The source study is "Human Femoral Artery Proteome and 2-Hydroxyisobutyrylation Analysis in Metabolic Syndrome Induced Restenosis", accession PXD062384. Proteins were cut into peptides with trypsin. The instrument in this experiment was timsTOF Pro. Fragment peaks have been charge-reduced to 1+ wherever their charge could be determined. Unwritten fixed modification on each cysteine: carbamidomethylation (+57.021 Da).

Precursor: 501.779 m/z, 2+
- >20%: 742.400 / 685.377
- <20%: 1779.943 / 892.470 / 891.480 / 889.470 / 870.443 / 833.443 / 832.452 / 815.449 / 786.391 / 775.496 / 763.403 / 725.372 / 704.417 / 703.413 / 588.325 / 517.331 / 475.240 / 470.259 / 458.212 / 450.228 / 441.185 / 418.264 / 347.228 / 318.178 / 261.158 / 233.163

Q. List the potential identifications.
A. IFGPIWNR (0.99)

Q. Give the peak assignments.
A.
  742.40 y6
  685.38 y5
  475.24 y3
  588.33 y4
  889.47 y7
  725.37 y6-NH3
  233.16 a2
  458.21 y3-NH3
  318.18 b3
  261.16 b2

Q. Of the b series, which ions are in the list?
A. b2 and b3.

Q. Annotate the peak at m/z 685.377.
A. The peak at m/z 685.377 is y5: the last 5 residues (PIWNR), charge 1+.

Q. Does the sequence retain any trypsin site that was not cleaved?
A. Count: 0.

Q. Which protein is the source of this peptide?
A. Glucose-6-phosphate 1-dehydrogenase (G6PD, P11413), residues 220 to 227.